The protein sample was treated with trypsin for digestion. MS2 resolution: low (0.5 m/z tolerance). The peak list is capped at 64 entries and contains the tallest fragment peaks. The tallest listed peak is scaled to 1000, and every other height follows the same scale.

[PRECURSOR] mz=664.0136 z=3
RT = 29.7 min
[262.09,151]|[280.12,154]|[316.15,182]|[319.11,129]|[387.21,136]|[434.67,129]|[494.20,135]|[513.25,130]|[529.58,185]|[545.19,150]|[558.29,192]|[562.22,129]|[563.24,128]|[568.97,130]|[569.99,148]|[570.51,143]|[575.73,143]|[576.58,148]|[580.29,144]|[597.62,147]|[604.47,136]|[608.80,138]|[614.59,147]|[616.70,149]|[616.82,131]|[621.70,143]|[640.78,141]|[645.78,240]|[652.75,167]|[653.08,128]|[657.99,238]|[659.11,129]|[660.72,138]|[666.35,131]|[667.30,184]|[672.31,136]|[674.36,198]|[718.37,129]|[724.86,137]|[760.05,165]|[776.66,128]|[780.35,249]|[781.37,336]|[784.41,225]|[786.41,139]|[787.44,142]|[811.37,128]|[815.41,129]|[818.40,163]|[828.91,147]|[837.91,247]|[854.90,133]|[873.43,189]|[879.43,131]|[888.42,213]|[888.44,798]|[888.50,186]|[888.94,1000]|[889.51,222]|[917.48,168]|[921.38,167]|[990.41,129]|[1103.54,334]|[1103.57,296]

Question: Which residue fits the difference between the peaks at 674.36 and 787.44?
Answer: The match is leucine or isoleucine (L/I): gap 113.08, residue mass 113.08.

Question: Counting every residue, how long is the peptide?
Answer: Number of residues: 18.

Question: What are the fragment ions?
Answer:
y(6)	674.36
y(7)	787.44
y(8)	888.50
y(12)++	667.30
y(14)++	781.37
y(15)++	837.91
y(16)++	888.94
b(3)	316.15
b(5)	558.29
b(7)	786.41
b(8)	873.43
b(9)++	494.20

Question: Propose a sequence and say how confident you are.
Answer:
* TITLEVESNDTIDNVKAK (prob. 0.99)

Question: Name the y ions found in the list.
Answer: y6, y7, y8, y12, y14, y15 and y16.

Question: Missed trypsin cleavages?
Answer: 1, C-terminal to K16.

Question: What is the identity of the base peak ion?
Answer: At m/z 888.94 the ion is y(16)++, which denotes the last 16 residues (TLEVESNDTIDNVKAK), charge 2+.

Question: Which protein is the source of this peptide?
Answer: Ubiquitin-ribosomal protein eL40 fusion protein (A0A7L5NVQ0), residues 12 to 29.